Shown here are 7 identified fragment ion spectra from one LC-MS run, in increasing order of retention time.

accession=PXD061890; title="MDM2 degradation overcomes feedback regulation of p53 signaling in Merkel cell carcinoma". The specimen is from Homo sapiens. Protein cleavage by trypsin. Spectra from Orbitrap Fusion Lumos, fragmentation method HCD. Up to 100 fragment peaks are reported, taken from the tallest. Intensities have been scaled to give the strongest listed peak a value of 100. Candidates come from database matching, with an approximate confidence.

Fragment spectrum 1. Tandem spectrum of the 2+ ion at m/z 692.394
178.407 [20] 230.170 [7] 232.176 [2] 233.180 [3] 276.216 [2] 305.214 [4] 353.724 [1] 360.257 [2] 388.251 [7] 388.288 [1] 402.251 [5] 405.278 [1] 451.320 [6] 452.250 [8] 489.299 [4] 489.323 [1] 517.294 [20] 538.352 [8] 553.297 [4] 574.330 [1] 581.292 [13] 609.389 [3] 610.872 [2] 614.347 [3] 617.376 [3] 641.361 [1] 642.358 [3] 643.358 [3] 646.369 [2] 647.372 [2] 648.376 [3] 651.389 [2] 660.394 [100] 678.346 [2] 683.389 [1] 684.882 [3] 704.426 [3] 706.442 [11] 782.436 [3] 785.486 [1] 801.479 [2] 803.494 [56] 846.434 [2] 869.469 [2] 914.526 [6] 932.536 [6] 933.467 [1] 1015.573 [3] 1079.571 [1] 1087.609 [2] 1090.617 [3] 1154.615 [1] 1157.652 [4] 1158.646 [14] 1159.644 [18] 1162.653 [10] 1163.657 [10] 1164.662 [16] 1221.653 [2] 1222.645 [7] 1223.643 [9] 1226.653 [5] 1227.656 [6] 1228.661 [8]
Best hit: (tmtpro)-M(ox)EPPASK(tmtpro)
Certainty: 0.99
Runners-up: none
Calculated mass: 1382.7725 Da
Identified fragments: 451.320 -> y1 | 538.352 -> y2 | 609.389 -> y3 | 706.442 -> y4 | 353.724 -> y4(2+) | 803.494 -> y5 | 402.251 -> y5(2+) | 932.536 -> y6 | 452.250 -> b1 | 581.292 -> b2 | 678.346 -> b3 | 846.434 -> b5 | 933.467 -> b6 | 785.486 -> y5-H2O | 914.526 -> y6-H2O | 517.294 -> b2-CH4SO | 614.347 -> b3-CH4SO | 782.436 -> b5-CH4SO | 869.469 -> b6-CH4SO | 553.297 -> a2 | 660.394 -> parent-CH4SO(2+) | 683.389 -> parent-H2O(2+) | 305.214 -> cleaved tag

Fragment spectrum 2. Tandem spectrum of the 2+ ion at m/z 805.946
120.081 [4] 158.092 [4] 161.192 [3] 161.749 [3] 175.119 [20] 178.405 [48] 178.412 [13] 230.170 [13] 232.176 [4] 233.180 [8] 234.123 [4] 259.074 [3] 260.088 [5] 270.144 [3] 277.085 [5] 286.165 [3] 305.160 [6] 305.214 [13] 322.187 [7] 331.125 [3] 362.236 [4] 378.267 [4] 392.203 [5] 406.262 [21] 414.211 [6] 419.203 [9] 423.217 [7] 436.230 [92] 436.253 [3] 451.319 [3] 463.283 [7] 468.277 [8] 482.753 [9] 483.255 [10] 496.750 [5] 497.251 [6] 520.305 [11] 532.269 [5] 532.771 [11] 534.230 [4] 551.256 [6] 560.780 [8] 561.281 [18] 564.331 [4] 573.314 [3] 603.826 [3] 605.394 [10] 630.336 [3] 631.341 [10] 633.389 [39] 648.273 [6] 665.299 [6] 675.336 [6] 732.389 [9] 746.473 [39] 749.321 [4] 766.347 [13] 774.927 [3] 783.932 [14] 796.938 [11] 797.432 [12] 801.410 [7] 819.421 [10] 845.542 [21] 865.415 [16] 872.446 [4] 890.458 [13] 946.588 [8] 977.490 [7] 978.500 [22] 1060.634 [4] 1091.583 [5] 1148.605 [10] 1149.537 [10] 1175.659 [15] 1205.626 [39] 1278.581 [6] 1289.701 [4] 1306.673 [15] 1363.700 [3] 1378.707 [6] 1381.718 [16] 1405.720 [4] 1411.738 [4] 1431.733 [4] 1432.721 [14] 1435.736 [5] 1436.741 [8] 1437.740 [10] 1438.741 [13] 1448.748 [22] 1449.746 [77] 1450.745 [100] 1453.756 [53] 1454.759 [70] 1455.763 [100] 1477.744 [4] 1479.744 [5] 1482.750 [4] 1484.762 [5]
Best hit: (tmtpro)-TGGIIVTNDNFR
Certainty: 0.99
Runners-up: none
Calculated mass: 1609.8749 Da
Identified fragments: 175.119 -> y1 | 322.187 -> y2 | 436.230 -> y3 | 551.256 -> y4 | 665.299 -> y5 | 766.347 -> y6 | 865.415 -> y7 | 978.500 -> y8 | 1091.583 -> y9 | 1148.605 -> y10 | 1205.626 -> y11 | 406.262 -> b1 | 463.283 -> b2 | 520.305 -> b3 | 633.389 -> b4 | 746.473 -> b5 | 845.542 -> b6 | 946.588 -> b7 | 1060.634 -> b8 | 1175.659 -> b9 | 1289.701 -> b10 | 158.092 -> y1-NH3 | 305.160 -> y2-NH3 | 419.203 -> y3-NH3 | 534.230 -> y4-NH3 | 648.273 -> y5-NH3 | 749.321 -> y6-NH3 | 378.267 -> a1 | 605.394 -> a4 | 796.938 -> parent-H2O(2+) | 797.432 -> parent-NH3(2+) | 331.125 -> internal TND | 120.081 -> imm F | 305.214 -> cleaved tag

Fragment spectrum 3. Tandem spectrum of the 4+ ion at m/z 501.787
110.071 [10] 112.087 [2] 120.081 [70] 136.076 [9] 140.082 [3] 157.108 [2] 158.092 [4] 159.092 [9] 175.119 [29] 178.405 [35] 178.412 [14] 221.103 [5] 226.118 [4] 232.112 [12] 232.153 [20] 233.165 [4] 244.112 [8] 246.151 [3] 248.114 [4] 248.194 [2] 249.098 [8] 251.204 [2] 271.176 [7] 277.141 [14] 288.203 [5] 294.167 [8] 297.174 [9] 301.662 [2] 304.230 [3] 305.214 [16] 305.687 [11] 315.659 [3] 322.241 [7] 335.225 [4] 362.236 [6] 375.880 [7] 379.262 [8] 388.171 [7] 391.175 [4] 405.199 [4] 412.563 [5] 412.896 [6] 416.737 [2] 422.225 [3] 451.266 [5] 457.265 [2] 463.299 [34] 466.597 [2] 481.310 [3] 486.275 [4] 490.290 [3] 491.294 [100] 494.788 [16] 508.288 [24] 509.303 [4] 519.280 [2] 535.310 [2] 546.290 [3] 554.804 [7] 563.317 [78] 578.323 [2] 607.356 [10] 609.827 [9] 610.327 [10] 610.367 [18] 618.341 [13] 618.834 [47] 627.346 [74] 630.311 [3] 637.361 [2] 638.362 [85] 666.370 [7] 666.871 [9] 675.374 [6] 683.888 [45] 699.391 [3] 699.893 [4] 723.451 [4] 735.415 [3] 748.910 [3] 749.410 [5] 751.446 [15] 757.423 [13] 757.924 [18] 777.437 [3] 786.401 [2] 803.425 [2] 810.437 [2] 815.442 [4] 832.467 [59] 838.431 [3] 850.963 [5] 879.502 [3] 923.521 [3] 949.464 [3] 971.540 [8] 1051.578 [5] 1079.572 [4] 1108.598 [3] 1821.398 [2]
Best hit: (tmtpro)-WFLQHRPQVGYIR
Certainty: 0.99
Runners-up: none
Calculated mass: 2003.1178 Da
Identified fragments: 175.119 -> y1 | 288.203 -> y2 | 451.266 -> y3 | 508.288 -> y4 | 607.356 -> y5 | 735.415 -> y6 | 832.467 -> y7 | 416.737 -> y7(2+) | 494.788 -> y8(2+) | 563.317 -> y9(2+) | 375.880 -> y9(3+) | 627.346 -> y10(2+) | 683.888 -> y11(2+) | 757.423 -> y12(2+) | 491.294 -> b1 | 638.362 -> b2 | 751.446 -> b3 | 879.502 -> b4 | 699.391 -> b8(2+) | 466.597 -> b8(3+) | 777.437 -> b10(2+) | 157.108 -> y1-H2O | 158.092 -> y1-NH3 | 271.176 -> y2-NH3 | 815.442 -> y7-NH3 | 971.540 -> y8-NH3 | 486.275 -> y8-NH3(2+) | 1108.598 -> y9-NH3 | 554.804 -> y9-NH3(2+) | 618.834 -> y10-NH3(2+) | 675.374 -> y11-NH3(2+) | 748.910 -> y12-NH3(2+) | 578.323 -> b6-NH3(2+) | 463.299 -> a1 | 610.367 -> a2 | 723.451 -> a3 | 226.118 -> internal PQ | 294.167 -> internal HR | 422.225 -> internal QHR | 519.280 -> internal QHRP | 535.310 -> internal LQHR | 110.071 -> imm H | 112.087 -> imm R-NH3 | 120.081 -> imm F | 136.076 -> imm Y | 159.092 -> imm W | 305.214 -> cleaved tag | 699.893 -> b8(2+) 13C | 749.410 -> y12-NH3(2+) 13C | 757.924 -> y12(2+) 13C

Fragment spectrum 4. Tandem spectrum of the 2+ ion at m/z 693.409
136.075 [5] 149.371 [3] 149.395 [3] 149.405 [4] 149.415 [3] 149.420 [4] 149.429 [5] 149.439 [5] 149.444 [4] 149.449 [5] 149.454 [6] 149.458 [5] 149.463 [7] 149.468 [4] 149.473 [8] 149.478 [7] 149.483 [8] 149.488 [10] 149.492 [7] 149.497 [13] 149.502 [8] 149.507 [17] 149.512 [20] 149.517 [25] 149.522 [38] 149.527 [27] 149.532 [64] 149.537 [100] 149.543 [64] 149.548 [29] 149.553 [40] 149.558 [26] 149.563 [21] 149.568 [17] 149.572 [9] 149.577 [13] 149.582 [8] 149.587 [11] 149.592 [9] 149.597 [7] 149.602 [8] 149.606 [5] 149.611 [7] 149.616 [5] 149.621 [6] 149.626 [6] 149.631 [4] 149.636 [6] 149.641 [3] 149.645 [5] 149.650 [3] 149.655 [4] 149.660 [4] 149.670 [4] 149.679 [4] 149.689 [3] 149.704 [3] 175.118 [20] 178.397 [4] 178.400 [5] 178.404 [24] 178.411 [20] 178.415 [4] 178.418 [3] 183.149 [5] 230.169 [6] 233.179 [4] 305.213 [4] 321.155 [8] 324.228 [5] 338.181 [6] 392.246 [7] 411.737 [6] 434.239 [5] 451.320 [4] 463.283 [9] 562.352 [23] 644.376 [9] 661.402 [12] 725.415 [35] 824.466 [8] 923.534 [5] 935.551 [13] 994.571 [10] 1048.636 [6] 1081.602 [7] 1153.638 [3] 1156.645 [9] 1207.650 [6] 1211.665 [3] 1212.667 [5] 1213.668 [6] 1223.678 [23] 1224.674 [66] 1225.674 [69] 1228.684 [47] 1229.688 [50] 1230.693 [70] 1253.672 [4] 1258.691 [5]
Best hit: (tmtpro)-SAVYPLLYR
Certainty: 0.90
Runners-up: none
Calculated mass: 1384.8039 Da
Identified fragments: 175.118 -> y1 | 338.181 -> y2 | 661.402 -> y5 | 824.466 -> y6 | 923.534 -> y7 | 994.571 -> y8 | 392.246 -> b1 | 463.283 -> b2 | 562.352 -> b3 | 725.415 -> b4 | 935.551 -> b6 | 1048.636 -> b7 | 321.155 -> y2-NH3 | 434.239 -> y3-NH3 | 644.376 -> y5-NH3 | 136.075 -> imm Y | 305.213 -> cleaved tag

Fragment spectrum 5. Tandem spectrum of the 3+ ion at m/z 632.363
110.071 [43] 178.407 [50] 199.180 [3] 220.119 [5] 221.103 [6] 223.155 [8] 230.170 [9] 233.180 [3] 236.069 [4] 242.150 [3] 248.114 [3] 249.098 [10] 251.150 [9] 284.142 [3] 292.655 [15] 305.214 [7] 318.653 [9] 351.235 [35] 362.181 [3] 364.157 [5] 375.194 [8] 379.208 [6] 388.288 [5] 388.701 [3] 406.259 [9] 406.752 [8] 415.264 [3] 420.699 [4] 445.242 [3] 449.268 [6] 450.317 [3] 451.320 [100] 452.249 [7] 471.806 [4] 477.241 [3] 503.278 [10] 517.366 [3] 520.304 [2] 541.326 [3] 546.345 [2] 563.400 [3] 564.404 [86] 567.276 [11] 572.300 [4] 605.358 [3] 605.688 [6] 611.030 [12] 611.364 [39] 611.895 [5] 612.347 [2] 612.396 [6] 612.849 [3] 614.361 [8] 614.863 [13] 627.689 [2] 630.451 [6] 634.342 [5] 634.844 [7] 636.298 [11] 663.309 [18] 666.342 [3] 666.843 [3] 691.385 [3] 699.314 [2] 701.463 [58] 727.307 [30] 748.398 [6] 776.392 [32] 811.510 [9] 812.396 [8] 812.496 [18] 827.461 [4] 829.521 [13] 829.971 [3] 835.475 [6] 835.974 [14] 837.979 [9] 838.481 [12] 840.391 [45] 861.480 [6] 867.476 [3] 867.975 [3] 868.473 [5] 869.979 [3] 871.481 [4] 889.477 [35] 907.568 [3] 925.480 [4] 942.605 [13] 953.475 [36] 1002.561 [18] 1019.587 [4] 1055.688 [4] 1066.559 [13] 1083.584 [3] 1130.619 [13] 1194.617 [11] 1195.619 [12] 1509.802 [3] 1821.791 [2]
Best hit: (tmtpro)-M(ox)DC(cam)LLLQHLK(tmtpro)
Certainty: 0.99
Runners-up: none
Calculated mass: 1894.0666 Da
Identified fragments: 451.320 -> y1 | 564.404 -> y2 | 701.463 -> y3 | 351.235 -> y3(2+) | 829.521 -> y4 | 415.264 -> y4(2+) | 942.605 -> y5 | 471.806 -> y5(2+) | 1055.688 -> y6 | 452.249 -> b1 | 567.276 -> b2 | 727.307 -> b3 | 840.391 -> b4 | 953.475 -> b5 | 1066.559 -> b6 | 1194.617 -> b7 | 666.342 -> b8(2+) | 811.510 -> y4-H2O | 812.496 -> y4-NH3 | 406.752 -> y4-NH3(2+) | 503.278 -> b2-CH4SO | 663.309 -> b3-CH4SO | 776.392 -> b4-CH4SO | 889.477 -> b5-CH4SO | 1002.561 -> b6-CH4SO | 1130.619 -> b7-CH4SO | 699.314 -> a3 | 812.396 -> a4 | 925.480 -> a5 | 611.030 -> parent-CH4SO(3+) | 223.155 -> internal HL-CO | 242.150 -> internal LQ | 251.150 -> internal HL | 379.208 -> internal LQH | 110.071 -> imm H | 305.214 -> cleaved tag | 666.843 -> b8(2+) 13C | 1195.619 -> b7 13C

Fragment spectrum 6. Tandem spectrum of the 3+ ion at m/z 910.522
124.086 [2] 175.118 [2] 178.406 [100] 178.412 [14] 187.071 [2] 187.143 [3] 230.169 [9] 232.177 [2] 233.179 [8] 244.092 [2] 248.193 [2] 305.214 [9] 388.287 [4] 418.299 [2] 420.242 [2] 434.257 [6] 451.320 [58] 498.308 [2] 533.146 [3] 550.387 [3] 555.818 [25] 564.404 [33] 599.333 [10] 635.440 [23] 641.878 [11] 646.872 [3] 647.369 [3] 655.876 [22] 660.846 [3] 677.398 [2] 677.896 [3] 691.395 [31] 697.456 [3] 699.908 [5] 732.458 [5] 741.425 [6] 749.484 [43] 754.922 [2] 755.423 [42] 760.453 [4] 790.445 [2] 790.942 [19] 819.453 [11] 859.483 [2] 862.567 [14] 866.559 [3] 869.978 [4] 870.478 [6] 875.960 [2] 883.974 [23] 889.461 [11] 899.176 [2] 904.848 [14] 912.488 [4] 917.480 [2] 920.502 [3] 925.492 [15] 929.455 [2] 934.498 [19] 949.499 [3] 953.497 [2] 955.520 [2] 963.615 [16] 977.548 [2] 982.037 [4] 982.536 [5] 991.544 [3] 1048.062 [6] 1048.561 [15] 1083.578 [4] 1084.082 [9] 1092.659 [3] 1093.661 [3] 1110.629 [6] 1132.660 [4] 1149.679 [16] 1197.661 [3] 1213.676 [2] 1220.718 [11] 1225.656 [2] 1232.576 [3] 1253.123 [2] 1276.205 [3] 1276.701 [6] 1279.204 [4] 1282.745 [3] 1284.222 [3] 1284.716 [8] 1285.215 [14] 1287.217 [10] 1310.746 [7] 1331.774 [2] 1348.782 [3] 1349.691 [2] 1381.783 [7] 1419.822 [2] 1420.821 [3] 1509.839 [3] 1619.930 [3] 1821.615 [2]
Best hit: (tmtpro)-EK(tmtpro)EDSLAQAGETINALK(tmtpro)
Certainty: 0.99
Runners-up: none
Calculated mass: 2728.5429 Da
Identified fragments: 451.320 -> y1 | 564.404 -> y2 | 635.440 -> y3 | 749.484 -> y4 | 862.567 -> y5 | 963.615 -> y6 | 1092.659 -> y7 | 1149.679 -> y8 | 1220.718 -> y9 | 1348.782 -> y10 | 1419.822 -> y11 | 1619.930 -> y13 | 434.257 -> b1 | 866.559 -> b2 | 498.308 -> b3(2+) | 1110.629 -> b4 | 555.818 -> b4(2+) | 1197.661 -> b5 | 599.333 -> b5(2+) | 1310.746 -> b6 | 655.876 -> b6(2+) | 1381.783 -> b7 | 691.395 -> b7(2+) | 1509.839 -> b8 | 755.423 -> b8(2+) | 790.942 -> b9(2+) | 819.453 -> b10(2+) | 883.974 -> b11(2+) | 934.498 -> b12(2+) | 1048.062 -> b14(2+) | 1083.578 -> b15(2+) | 732.458 -> y4-NH3 | 1132.660 -> y8-NH3 | 646.872 -> b6-H2O(2+) | 925.492 -> b12-H2O(2+) | 982.037 -> b13-H2O(2+) | 982.536 -> b13-NH3(2+) | 1282.745 -> a6 | 904.848 -> parent-NH3(3+) | 187.071 -> internal GE | 305.214 -> cleaved tag | 647.369 -> b6-H2O(2+) 13C | 1048.561 -> b14(2+) 13C | 1084.082 -> b15(2+) 13C | 1093.661 -> y7 13C | 1420.821 -> y11 13C

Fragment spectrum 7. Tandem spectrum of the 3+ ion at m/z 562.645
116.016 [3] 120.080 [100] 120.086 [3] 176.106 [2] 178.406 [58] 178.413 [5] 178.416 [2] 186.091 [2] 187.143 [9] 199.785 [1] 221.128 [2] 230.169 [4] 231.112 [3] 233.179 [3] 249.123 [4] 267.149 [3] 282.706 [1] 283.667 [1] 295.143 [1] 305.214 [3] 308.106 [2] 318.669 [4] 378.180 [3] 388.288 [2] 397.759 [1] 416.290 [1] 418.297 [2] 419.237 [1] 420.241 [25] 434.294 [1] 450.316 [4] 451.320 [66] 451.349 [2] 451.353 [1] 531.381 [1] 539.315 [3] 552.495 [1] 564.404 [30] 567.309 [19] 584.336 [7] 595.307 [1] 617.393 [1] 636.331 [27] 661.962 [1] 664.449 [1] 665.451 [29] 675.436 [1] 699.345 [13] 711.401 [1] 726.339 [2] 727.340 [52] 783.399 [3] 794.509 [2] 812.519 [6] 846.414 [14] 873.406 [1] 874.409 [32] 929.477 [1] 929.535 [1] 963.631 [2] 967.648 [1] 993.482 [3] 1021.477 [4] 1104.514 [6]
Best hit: (tmtpro)-DFC(cam)FFTIK(tmtpro)
Certainty: 0.99
Runners-up: none
Calculated mass: 1684.9144 Da
Identified fragments: 451.320 -> y1 | 564.404 -> y2 | 282.706 -> y2(2+) | 665.451 -> y3 | 812.519 -> y4 | 420.241 -> b1 | 567.309 -> b2 | 727.340 -> b3 | 874.409 -> b4 | 1021.477 -> b5 | 434.294 -> y1-NH3 | 794.509 -> y4-H2O | 397.759 -> y4-H2O(2+) | 1104.514 -> b6-H2O | 539.315 -> a2 | 699.345 -> a3 | 846.414 -> a4 | 993.482 -> a5 | 221.128 -> internal FT-CO | 231.112 -> internal FT-H2O | 249.123 -> internal FT | 267.149 -> internal FF-CO | 295.143 -> internal FF | 308.106 -> internal FC(cam) | 120.080 -> imm F | 305.214 -> cleaved tag